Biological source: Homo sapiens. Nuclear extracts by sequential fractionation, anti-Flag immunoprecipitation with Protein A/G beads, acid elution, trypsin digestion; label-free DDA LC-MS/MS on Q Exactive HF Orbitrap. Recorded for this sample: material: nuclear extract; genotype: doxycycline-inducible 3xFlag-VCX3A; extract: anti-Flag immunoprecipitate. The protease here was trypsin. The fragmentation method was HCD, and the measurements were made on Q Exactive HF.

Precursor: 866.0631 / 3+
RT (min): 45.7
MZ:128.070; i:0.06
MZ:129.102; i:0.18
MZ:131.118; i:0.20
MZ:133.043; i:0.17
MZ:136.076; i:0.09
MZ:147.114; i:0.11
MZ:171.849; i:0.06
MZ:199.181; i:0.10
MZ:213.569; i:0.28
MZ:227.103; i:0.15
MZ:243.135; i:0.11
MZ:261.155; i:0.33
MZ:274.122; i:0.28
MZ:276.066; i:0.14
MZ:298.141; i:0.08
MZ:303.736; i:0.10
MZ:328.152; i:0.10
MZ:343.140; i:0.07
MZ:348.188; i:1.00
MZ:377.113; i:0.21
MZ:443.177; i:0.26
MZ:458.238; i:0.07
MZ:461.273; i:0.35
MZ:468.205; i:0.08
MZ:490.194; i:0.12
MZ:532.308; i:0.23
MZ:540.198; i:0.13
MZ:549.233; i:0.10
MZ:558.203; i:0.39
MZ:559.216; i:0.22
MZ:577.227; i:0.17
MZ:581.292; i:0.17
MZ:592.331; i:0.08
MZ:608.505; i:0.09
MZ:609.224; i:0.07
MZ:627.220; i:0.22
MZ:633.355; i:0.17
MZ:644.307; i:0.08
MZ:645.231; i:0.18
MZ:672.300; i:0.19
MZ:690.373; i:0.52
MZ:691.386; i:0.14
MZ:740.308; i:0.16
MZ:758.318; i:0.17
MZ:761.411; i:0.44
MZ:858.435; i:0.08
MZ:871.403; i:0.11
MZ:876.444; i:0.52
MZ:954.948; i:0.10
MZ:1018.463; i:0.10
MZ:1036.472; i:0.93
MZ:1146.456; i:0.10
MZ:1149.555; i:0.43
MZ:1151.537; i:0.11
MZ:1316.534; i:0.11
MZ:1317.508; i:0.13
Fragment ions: y1 +K 147.114, y3 +GG 261.155, y4 +S 348.188, y5 +I 461.273, y6 +A 532.308, y7 +T 633.355, y8 +G 690.373, y9 +A 761.411, y10 +D 876.444, y11 +C[Carbamidomethyl] 1036.472, y12 +L 1149.555, b2 +LC[Carbamidomethyl] 274.122, b4 +TD 490.194, b5 +S 577.227, y1-H2O 129.102, y10-H2O 858.435, y11-H2O 1018.463, b5-H2O 559.216, b6-H2O 672.300, b12-H2O 1316.534, a5 549.233, PE internal 227.103, C[Carbamidomethyl]D internal 276.066, PET internal 328.152, C[Carbamidomethyl]TD internal 377.113, PETD internal 443.177, PETDD internal 558.203, PETDDS internal 645.231, imm C(cam) 133.043
Rank 1: LC[Carbamidomethyl]TDSLPETDDSLLC[Carbamidomethyl]DAGTAISGGK
ID confidence: 0.99
Alternatives: -
Mods: carbamidomethylation on C2 and carbamidomethylation on C15 | Elemental formula: C105H174N28O44S2 | Calculated mass: 2595.1680 Da | Intensity explained: 72% | Protein's organism: Homo sapiens | Order not fixed by the main ion series: L1-C2, T3-D4, L6-L13